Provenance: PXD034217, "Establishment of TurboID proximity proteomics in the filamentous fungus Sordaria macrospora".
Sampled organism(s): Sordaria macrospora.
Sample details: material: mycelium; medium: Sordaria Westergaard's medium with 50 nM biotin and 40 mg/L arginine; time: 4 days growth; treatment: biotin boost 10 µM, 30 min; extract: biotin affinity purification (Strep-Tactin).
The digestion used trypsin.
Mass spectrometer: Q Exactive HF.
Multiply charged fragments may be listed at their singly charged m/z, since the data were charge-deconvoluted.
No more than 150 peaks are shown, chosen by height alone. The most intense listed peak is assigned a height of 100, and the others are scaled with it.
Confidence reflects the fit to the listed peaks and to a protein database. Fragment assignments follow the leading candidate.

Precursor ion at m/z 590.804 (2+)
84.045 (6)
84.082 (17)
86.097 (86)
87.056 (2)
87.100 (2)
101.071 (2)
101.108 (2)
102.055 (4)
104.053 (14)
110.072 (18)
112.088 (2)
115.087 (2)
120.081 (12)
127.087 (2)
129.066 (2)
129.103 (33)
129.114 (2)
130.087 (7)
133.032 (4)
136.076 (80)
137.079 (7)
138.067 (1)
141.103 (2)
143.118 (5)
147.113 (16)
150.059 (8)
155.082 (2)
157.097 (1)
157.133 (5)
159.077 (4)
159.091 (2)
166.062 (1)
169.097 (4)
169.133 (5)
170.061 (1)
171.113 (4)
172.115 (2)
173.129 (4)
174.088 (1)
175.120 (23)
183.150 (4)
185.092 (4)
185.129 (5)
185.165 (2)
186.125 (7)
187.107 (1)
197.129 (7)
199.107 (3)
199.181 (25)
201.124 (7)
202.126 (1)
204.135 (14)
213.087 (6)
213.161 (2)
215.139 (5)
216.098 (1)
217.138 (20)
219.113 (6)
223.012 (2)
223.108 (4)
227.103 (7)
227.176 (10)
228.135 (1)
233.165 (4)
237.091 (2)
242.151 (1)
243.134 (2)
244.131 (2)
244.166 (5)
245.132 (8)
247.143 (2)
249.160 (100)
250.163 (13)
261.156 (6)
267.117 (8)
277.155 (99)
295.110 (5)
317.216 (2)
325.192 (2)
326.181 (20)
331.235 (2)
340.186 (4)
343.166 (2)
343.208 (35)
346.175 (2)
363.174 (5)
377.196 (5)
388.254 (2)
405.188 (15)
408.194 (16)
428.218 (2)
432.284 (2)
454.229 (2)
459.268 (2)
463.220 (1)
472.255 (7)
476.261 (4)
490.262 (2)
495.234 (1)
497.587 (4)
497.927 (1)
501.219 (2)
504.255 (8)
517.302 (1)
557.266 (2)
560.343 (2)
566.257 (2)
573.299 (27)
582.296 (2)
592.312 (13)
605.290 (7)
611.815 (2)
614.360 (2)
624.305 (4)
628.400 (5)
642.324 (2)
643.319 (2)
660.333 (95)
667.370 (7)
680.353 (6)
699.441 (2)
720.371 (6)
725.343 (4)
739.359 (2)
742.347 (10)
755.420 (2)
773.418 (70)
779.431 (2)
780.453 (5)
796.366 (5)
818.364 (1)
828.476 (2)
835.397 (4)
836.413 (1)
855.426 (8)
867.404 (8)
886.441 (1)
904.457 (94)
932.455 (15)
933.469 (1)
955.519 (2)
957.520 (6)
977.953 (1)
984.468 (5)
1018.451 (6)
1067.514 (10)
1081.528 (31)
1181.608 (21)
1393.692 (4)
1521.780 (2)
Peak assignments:
| m/z | ion |
|---|---|
| 175.12 | y1+ +R |
| 343.21 | y3+ +PA |
| 472.26 | y4+ +E |
| 573.30 | y5+ +T |
| 660.33 | y6+ +S |
| 773.42 | y7+ +L |
| 904.46 | y8+ +M |
| 1067.51 | y9+ +Y |
| 277.16 | b2+ +LY |
| 408.19 | b3+ +M |
| 326.18 | y3-NH3+ |
| 642.32 | y6-H2O+ |
| 886.44 | y8-H2O+ |
| 249.16 | a2+ |
| 582.30 | parent-NH3++ |
| 141.10 | PA-CO internal |
| 169.10 | PA internal |
| 173.13 | LS-CO internal |
| 199.11 | EP-CO internal |
| 201.12 | LS internal |
| 217.14 | ML-CO internal |
| 227.10 | EP internal |
| 245.13 | ML internal |
| 267.12 | YM-CO internal |
| 295.11 | YM internal |
| 84.05 | imm E-H2O |
| 86.10 | imm L/I |
| 102.06 | imm E |
| 104.05 | imm M |
| 112.09 | imm R-NH3 |
| 129.11 | imm R |
| 136.08 | imm Y |
| 87.10 | imm L/I isotope |
| 137.08 | imm Y isotope |
| 202.13 | LS internal isotope |
| 250.16 | a2+ isotope |
Ranking:
1) LYMLSTEPAR, probability 99%
Theoretical neutral mass: 1179.5958 Da; Matched intensity: 61%; Cleavages seen: 8 of 9; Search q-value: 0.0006; Source protein: Chromatin structure-remodeling complex protein RSC7 (SMACR_00826, A0A8S9A3B6); Protein positions: 197-206; Taxon: Sordaria macrospora; Order not fixed by the main ion series: P8-A9